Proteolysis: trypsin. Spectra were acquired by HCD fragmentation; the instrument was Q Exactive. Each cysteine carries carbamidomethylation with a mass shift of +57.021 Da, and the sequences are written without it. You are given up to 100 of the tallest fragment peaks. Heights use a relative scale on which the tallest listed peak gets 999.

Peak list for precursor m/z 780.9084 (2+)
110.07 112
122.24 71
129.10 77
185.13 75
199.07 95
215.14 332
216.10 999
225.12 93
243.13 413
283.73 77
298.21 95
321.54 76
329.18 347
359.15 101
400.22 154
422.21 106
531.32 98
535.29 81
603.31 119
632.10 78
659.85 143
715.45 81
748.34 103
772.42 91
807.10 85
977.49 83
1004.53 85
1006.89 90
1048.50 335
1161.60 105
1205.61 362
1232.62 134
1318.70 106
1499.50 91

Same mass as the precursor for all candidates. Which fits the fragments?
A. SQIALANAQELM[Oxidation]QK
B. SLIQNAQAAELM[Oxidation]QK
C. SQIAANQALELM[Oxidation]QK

A; SQIALANAQELM[Oxidation]QK.

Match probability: 0.99
Labelled peaks:
129.10	y1-H2O
185.13	internal IA
199.07	b2-NH3
215.14	internal EL-CO
216.10	b2
225.12	internal EL-H2O
243.13	internal EL
298.21	internal IAL
329.18	b3
400.22	b4
422.21	y3
535.29	y4
977.49	y8
1048.50	y9
1161.60	y10
1232.62	y11